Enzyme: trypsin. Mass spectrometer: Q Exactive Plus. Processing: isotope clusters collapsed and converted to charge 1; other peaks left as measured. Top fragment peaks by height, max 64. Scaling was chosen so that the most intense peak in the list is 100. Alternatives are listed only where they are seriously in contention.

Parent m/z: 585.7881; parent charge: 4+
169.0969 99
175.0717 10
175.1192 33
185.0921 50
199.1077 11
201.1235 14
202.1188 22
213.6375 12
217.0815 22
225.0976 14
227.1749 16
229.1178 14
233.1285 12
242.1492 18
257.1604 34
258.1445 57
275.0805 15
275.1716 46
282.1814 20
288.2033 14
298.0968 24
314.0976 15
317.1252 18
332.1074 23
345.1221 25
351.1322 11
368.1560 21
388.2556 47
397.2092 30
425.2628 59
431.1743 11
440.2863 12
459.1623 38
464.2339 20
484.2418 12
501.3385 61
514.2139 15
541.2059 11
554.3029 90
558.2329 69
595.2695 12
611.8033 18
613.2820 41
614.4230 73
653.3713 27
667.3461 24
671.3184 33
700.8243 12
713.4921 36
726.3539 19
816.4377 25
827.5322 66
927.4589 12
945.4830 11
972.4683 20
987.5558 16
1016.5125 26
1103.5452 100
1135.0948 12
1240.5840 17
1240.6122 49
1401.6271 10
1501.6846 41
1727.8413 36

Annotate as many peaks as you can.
{"175.1192": "y1", "288.2033": "y2", "425.2628": "y3", "554.3029": "y4", "653.3713": "y5", "816.4377": "y6", "945.4830": "y7", "1016.5125": "y8", "1103.5452": "y9", "1240.6122": "y10", "700.8243": "y11++", "1501.6846": "y12", "1727.8413": "y14", "972.4683": "y16++", "169.0969": "b2", "282.1814": "b3", "397.2092": "b4", "484.2418": "b5", "613.2820": "b6", "927.4589": "y7-H2O", "464.2339": "y7-H2O++", "611.8033": "y10-H2O++", "595.2695": "b6-H2O", "201.1235": "internal LD-CO", "217.0815": "internal SE", "225.0976": "internal HS", "227.1749": "internal LL", "229.1178": "internal LD", "298.0968": "internal C[Carbamidomethyl]H", "314.0976": "internal DSE-H2O", "332.1074": "internal DSE"}

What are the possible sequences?
PALDSELLTC[Carbamidomethyl]HSAEYVEHLR
Confidence: high, 99%
Runners-up: none close

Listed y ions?
y1, y2, y3, y4, y5, y6, y7, y8, y9, y10, y11, y12, y14 and y16.

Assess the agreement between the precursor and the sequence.
Error +0.7 ppm vs. calculated m/z 585.7877.